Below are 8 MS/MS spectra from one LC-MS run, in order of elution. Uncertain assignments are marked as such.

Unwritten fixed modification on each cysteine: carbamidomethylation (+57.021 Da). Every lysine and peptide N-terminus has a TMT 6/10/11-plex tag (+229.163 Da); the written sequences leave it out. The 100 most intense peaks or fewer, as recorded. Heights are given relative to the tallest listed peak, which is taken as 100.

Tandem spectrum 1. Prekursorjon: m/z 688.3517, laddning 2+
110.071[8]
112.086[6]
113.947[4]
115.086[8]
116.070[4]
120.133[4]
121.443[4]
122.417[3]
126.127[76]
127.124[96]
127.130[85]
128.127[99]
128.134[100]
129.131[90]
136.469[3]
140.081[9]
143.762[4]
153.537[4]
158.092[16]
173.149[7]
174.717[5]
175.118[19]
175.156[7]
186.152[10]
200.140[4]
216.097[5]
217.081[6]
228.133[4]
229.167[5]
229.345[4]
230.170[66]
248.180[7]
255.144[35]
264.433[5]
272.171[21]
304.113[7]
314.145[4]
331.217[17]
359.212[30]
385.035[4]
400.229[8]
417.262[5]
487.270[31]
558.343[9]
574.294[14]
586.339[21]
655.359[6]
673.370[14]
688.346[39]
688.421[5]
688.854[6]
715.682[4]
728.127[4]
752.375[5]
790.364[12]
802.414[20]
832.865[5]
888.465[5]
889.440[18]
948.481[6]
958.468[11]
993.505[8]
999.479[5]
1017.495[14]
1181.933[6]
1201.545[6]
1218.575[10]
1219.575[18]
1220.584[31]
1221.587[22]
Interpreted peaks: 175.118 [y1 +R]; 272.171 [y2 +P]; 400.229 [y3 +Q]; 574.294 [y5 +SS]; 790.364 [y7 +SQ[+0.9840]]; 1017.495 [y9 +QV]; 359.212 [b1 +E]; 487.270 [b2 +Q]; 586.339 [b3 +V]; 673.370 [b4 +S]; 802.414 [b5 +Q[+0.9840]]; 889.440 [b6 +S]; 158.092 [y1-NH3]; 255.144 [y2-NH3]; 999.479 [y9-H2O]; 655.359 [b4-H2O]; 958.468 [b7-H2O]; 331.217 [a1]; 558.343 [a3]; 200.140 [internal QV-CO]; 216.097 [internal SQ]; 217.081 [internal SQ[+0.9840]]; 228.133 [internal QV]; 304.113 [internal SQ[+0.9840]S]; 112.086 [imm R-NH3]; 230.170 [tag ion]; 126.127 [tag reporter]; 127.124 [tag reporter]; 127.130 [tag reporter]; 128.127 [tag reporter]; 128.134 [tag reporter]; 129.131 [tag reporter]
Matches:
1) EQVSQ[+0.9840]SSQPR (fairly high)
2) EQVSQSSQ[+0.9840]PR (very low)
Modifications: deamidation on Q5
Error: -3.9 ppm

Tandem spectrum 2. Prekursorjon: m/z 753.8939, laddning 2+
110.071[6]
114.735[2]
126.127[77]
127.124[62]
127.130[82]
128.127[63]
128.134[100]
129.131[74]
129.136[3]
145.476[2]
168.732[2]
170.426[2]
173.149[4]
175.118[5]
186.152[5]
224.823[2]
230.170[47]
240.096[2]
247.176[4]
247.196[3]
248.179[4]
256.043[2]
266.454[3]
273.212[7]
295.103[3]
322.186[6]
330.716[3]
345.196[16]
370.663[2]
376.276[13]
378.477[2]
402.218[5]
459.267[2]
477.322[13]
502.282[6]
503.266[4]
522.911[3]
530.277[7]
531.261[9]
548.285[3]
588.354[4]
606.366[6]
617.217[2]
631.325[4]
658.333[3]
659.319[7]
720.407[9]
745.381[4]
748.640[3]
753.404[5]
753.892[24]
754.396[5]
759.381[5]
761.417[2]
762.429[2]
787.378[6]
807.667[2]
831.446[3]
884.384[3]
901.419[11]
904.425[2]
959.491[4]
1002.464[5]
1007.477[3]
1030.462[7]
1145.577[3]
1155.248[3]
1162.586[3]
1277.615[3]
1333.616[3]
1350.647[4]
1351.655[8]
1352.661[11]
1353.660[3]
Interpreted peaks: 376.276 [y1 +K]; 477.322 [y2 +T]; 606.366 [y3 +E]; 720.407 [y4 +N]; 1162.586 [y8]; 345.196 [b1 +D]; 402.218 [b2 +G]; 531.261 [b3 +Q[+0.9840]]; 659.319 [b4 +Q]; 787.378 [b5 +Q]; 901.419 [b6 +N]; 1030.462 [b7 +E]; 588.354 [y3-H2O]; 831.446 [y5-NH3]; 959.491 [y6-NH3]; 503.266 [a3]; 631.325 [a4]; 759.381 [a5]; 1002.464 [a7]; 745.381 [p-NH3^2]; 753.892 [p^2]; 230.170 [tag ion]; 126.127 [tag reporter]; 127.124 [tag reporter]; 127.130 [tag reporter]; 128.127 [tag reporter]; 128.134 [tag reporter]; 129.131 [tag reporter]; 129.136 [tag reporter]; 754.396 [p^2+i]
Matches:
1) DGQ[+0.9840]QQNETK (medium)
2) DGQQ[+0.9840]QNETK (very low)

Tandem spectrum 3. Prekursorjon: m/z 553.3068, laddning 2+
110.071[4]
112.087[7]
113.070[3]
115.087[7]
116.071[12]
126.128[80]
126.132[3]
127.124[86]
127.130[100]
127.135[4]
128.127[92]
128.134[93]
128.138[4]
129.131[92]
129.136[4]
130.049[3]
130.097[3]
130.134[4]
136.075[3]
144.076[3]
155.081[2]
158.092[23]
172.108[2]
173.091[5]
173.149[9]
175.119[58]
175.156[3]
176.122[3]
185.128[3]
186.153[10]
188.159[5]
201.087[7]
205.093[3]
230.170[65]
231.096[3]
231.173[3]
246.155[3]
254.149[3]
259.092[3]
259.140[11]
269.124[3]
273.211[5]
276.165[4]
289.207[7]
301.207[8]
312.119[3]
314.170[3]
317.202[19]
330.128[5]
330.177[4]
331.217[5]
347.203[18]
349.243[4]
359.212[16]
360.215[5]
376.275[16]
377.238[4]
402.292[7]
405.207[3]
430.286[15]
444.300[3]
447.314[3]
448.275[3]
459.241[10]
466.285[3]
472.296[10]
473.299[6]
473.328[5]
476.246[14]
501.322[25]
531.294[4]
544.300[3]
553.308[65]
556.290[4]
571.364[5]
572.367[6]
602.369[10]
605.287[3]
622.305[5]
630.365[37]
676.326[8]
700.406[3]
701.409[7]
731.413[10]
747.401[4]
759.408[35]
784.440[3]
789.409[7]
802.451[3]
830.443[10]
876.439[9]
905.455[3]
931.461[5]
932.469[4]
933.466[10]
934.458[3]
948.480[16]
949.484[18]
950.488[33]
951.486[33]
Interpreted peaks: 175.119 [y1 +R]; 276.165 [y2 +T]; 347.203 [y3 +A]; 476.246 [y4 +E]; 605.287 [y5 +Q[+0.9840]]; 676.326 [y6 +A]; 789.409 [y7 +L]; 317.202 [b1 +S]; 430.286 [b2 +L]; 501.322 [b3 +A]; 630.365 [b4 +Q[+0.9840]]; 759.408 [b5 +E]; 830.443 [b6 +A]; 158.092 [y1-NH3]; 259.140 [y2-NH3]; 330.177 [y3-NH3]; 289.207 [a1]; 402.292 [a2]; 473.328 [a3]; 602.369 [a4]; 731.413 [a5]; 802.451 [a6]; 544.300 [p-H2O^2]; 553.308 [p^2]; 312.119 [internal AQ[+0.9840]E-H2O]; 314.170 [internal LAQ[+0.9840]]; 330.128 [internal AQ[+0.9840]E]; 112.087 [imm R-NH3]; 230.170 [tag ion]; 126.128 [tag reporter]; 126.132 [tag reporter]; 127.124 [tag reporter]; 127.130 [tag reporter]; 127.135 [tag reporter]; 128.127 [tag reporter]; 128.134 [tag reporter]; 128.138 [tag reporter]; 129.131 [tag reporter]; 129.136 [tag reporter]; 130.134 [tag reporter]; 176.122 [y1+i]; 231.173 [tag ion+i]
Matches:
1) SLAQ[+0.9840]EATR (high)
Modifications: deamidation on Q4
Error: +1.1 ppm

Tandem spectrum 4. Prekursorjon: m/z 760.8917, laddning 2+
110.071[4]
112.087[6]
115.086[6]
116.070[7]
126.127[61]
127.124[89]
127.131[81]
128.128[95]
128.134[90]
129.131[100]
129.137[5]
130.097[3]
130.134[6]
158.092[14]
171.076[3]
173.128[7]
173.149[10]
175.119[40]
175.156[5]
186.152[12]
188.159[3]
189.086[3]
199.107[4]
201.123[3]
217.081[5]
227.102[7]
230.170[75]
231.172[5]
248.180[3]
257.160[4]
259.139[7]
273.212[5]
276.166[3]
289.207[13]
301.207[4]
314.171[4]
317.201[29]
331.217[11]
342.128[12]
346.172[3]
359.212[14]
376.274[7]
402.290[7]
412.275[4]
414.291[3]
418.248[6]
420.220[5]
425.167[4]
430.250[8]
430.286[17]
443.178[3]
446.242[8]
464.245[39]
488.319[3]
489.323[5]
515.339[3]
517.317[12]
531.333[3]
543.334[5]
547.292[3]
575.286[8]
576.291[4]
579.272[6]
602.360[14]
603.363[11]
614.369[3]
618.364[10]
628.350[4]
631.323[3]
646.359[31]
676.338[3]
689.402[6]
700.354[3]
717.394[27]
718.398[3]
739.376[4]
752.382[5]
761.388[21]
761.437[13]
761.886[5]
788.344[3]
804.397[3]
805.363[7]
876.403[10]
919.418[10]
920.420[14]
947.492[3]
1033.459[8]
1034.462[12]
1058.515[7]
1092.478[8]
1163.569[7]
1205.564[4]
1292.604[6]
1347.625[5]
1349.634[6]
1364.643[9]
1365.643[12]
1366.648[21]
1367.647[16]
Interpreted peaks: 175.119 [y1 +R]; 488.319 [y4 +ITV]; 602.360 [y5 +N]; 717.394 [y6 +D]; 359.212 [b1 +E]; 446.242 [b2 +S]; 575.286 [b3 +Q[+0.9840]]; 676.338 [b4 +T]; 804.397 [b5 +Q]; 919.418 [b6 +D]; 1033.459 [b7 +N]; 158.092 [y1-NH3]; 257.160 [y2-NH3]; 700.354 [y6-NH3]; 1058.515 [y9-NH3]; 331.217 [a1]; 418.248 [a2]; 547.292 [a3]; 752.382 [p-NH3^2]; 112.087 [imm R-NH3]; 230.170 [tag ion]; 126.127 [tag reporter]; 127.124 [tag reporter]; 127.131 [tag reporter]; 128.128 [tag reporter]; 128.134 [tag reporter]; 129.131 [tag reporter]; 129.137 [tag reporter]; 130.134 [tag reporter]; 231.172 [tag ion+i]; 576.291 [b3+i]; 603.363 [y5+i]; 718.398 [y6+i]
Matches:
1) ESQ[+0.9840]TQDNITVR (medium)
2) ESQTQ[+0.9840]DNITVR (very low)

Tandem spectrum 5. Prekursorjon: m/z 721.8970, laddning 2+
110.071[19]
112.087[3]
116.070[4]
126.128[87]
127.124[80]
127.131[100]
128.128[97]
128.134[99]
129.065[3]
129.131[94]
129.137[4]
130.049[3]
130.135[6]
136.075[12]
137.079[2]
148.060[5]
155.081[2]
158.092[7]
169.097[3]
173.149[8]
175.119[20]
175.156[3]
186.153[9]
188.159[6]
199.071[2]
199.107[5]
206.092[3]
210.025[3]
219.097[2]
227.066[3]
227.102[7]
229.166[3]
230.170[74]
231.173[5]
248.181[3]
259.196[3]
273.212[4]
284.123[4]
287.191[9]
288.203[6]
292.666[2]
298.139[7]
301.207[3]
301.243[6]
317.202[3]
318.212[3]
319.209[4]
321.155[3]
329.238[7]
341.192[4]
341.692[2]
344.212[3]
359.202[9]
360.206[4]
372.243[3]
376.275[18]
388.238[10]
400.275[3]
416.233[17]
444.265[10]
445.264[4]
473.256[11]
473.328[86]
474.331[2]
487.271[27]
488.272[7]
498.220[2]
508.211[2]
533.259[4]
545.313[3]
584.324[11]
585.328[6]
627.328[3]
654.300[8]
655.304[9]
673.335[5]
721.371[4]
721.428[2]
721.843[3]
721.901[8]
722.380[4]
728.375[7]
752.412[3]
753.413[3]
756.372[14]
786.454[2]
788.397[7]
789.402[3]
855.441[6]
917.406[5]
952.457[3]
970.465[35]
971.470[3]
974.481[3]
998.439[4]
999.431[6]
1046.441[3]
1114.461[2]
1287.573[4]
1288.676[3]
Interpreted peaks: 376.275 [y1 +K]; 473.328 [y2 +P]; 287.191 [b1 +G]; 416.233 [b2 +Q[+0.9840]]; 473.256 [b3 +G]; 627.328 [b5 +PG]; 756.372 [b6 +E]; 855.441 [b7 +V]; 970.465 [b8 +D]; 952.457 [b8-H2O]; 259.196 [a1]; 388.238 [a2]; 728.375 [a6]; 721.901 [p^2]; 284.123 [internal Q[+0.9840]GP]; 498.220 [internal PGEVD]; 230.170 [tag ion]; 126.128 [tag reporter]; 127.124 [tag reporter]; 127.131 [tag reporter]; 128.128 [tag reporter]; 128.134 [tag reporter]; 129.131 [tag reporter]; 129.137 [tag reporter]; 130.135 [tag reporter]; 231.173 [tag ion+i]; 474.331 [y2+i]; 971.470 [b8+i]
Matches:
1) GQ[+0.9840]GPGEVDPK (high)
Modifications: deamidation on Q2
Error: -1.7 ppm

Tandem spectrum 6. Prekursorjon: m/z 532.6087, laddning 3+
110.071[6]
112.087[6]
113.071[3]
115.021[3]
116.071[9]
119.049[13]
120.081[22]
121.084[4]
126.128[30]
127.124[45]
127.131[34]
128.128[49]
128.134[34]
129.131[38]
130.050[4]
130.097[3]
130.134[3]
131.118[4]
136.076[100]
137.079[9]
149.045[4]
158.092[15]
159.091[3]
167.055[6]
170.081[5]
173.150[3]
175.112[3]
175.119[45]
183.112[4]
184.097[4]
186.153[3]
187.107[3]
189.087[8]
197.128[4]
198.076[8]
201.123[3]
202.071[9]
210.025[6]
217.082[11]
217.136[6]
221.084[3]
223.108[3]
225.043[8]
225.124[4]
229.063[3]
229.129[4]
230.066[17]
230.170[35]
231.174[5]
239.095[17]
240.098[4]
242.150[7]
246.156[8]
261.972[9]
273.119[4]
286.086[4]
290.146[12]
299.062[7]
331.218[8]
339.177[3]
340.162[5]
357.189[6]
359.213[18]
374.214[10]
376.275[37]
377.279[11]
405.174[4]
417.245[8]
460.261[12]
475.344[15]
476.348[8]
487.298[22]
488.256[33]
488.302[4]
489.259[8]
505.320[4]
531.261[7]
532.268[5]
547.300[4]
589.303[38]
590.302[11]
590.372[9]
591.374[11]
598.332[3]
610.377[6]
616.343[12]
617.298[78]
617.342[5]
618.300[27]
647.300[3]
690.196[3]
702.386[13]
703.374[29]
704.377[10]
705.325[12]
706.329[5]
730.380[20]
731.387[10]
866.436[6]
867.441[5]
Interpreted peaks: 175.119 [y1 +R]; 246.156 [y2 +A]; 374.214 [y3 +Q]; 487.298 [y4 +L]; 616.343 [y5 +E]; 703.374 [y6 +S]; 866.436 [y7 +Y]; 359.213 [b1 +Q[+0.9840]]; 488.256 [b2 +E]; 617.298 [b3 +E]; 730.380 [b4 +L]; 158.092 [y1-NH3]; 229.129 [y2-NH3]; 357.189 [y3-NH3]; 598.332 [y5-H2O]; 331.218 [a1]; 460.261 [a2]; 589.303 [a3]; 702.386 [a4]; 189.087 [internal SE-CO]; 217.082 [internal SE]; 242.150 [internal LQ]; 112.087 [imm R-NH3]; 136.076 [imm Y]; 230.170 [tag ion]; 126.128 [tag reporter]; 127.124 [tag reporter]; 127.131 [tag reporter]; 128.128 [tag reporter]; 128.134 [tag reporter]; 129.131 [tag reporter]; 130.134 [tag reporter]; 137.079 [imm Y+i]; 231.174 [tag ion+i]; 488.302 [y4+i]; 489.259 [b2+i]; 590.302 [a3+i]; 617.342 [y5+i]; 618.300 [b3+i]; 704.377 [y6+i]; 731.387 [b4+i]; 867.441 [y7+i]
Matches:
1) Q[+0.9840]EELYSELQAR (high)
Modifications: deamidation on Q1
Error: +0.1 ppm

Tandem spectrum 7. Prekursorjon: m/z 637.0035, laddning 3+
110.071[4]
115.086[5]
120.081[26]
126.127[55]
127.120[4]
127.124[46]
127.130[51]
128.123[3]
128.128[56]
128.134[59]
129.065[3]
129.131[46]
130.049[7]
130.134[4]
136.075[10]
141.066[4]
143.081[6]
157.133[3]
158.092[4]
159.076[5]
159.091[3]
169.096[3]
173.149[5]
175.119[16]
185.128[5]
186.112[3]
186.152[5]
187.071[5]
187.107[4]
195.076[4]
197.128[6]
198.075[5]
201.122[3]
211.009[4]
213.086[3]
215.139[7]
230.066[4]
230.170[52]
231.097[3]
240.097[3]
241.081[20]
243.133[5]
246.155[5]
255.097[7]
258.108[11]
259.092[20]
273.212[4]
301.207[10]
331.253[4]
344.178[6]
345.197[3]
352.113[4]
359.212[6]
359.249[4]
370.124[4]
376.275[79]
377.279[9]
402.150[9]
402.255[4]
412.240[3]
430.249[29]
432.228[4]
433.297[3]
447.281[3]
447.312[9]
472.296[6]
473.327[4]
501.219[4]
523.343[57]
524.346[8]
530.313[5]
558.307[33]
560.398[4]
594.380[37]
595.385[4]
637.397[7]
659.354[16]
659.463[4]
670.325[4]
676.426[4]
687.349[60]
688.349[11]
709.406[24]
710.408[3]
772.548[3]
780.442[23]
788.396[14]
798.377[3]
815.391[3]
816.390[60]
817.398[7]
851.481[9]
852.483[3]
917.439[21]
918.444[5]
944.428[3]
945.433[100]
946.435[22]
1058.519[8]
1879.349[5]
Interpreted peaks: 376.275 [y1 +K]; 523.343 [y2 +F]; 594.380 [y3 +A]; 709.406 [y4 +D]; 780.442 [y5 +A]; 851.481 [y6 +A]; 301.207 [b1 +A]; 430.249 [b2 +Q[+0.9840]]; 558.307 [b3 +Q]; 687.349 [b4 +E]; 816.390 [b5 +Q[+0.9840]]; 945.433 [b6 +E]; 1058.519 [b7 +L]; 359.249 [y1-NH3]; 412.240 [b2-H2O]; 670.325 [b4-NH3]; 798.377 [b5-H2O]; 273.212 [a1]; 402.255 [a2]; 530.313 [a3]; 659.354 [a4]; 788.396 [a5]; 917.439 [a6]; 115.086 [internal AA-CO]; 143.081 [internal AA]; 157.133 [internal LA-CO]; 159.076 [internal AD-CO]; 185.128 [internal LA]; 187.071 [internal AD]; 215.139 [internal EL-CO]; 231.097 [internal EQ[+0.9840]-CO]; 241.081 [internal EQ[+0.9840]-H2O]; 243.133 [internal EL]; 258.108 [internal Q[+0.9840]Q]; 259.092 [internal EQ[+0.9840]]; 501.219 [internal EQ[+0.9840]EL]; 120.081 [imm F]; 230.170 [tag ion]; 126.127 [tag reporter]; 127.120 [tag reporter]; 127.124 [tag reporter]; 127.130 [tag reporter]; 128.123 [tag reporter]; 128.128 [tag reporter]; 128.134 [tag reporter]; 129.131 [tag reporter]; 130.134 [tag reporter]; 377.279 [y1+i]; 524.346 [y2+i]; 595.385 [y3+i]; 688.349 [b4+i]; 710.408 [y4+i]; 817.398 [b5+i]; 852.483 [y6+i]; 918.444 [a6+i]; 946.435 [b6+i]
Matches:
1) AQ[+0.9840]QEQ[+0.9840]ELAADAFK (high)
Modifications: deamidation on Q2 and deamidation on Q5
Error: +0.2 ppm

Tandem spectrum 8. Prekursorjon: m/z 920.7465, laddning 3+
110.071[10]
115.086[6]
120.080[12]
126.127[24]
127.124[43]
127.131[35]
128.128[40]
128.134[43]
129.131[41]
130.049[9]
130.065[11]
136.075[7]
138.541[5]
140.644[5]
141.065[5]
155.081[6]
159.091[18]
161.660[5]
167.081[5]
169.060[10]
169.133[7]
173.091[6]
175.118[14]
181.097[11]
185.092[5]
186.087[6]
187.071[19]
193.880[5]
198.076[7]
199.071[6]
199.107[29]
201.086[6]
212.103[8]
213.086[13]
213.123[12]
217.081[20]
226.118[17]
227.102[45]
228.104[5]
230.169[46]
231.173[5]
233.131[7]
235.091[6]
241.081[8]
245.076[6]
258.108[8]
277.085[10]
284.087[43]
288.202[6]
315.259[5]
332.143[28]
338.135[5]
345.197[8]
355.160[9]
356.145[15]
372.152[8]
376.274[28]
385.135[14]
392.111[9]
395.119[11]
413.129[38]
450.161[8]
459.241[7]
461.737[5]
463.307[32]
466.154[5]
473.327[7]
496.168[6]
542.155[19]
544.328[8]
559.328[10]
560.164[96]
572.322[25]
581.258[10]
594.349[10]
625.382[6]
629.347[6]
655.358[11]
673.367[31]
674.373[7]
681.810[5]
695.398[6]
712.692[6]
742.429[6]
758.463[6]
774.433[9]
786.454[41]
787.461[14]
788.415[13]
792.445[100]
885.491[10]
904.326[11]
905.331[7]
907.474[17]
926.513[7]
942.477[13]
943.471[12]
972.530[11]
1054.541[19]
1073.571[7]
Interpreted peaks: 235.091 [y2 +Q[+0.9840]S]; 332.143 [y3 +P]; 345.197 [b1 +D]; 459.241 [b2 +N]; 572.322 [b3 +L]; 673.367 [b4 +T]; 786.454 [b5 +L]; 972.530 [b6 +W]; 1073.571 [b7 +T]; 217.081 [y2-H2O]; 655.358 [b4-H2O]; 544.328 [a3]; 159.091 [imm W]; 230.169 [tag ion]; 126.127 [tag reporter]; 127.124 [tag reporter]; 127.131 [tag reporter]; 128.128 [tag reporter]; 128.134 [tag reporter]; 129.131 [tag reporter]; 231.173 [tag ion+i]; 674.373 [b4+i]; 787.461 [b5+i]
Matches:
1) DNLTLWTADN[+0.9840]AGEEGGEAPQEPQ[+0.9840]S (low)
2) DNLTLWTADNAGEEGGEAPQ[+0.9840]EPQ[+0.9840]S (very low)

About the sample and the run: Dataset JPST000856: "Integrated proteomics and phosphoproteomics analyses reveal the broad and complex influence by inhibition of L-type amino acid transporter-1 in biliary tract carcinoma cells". Origin (species): Homo sapiens. Conditions of this sample: strain: HuCCT1; material: biliary tract cancer cells; extract: whole proteome. The enzyme used for digestion was trypsin. Mass spectrometer: Q Exactive.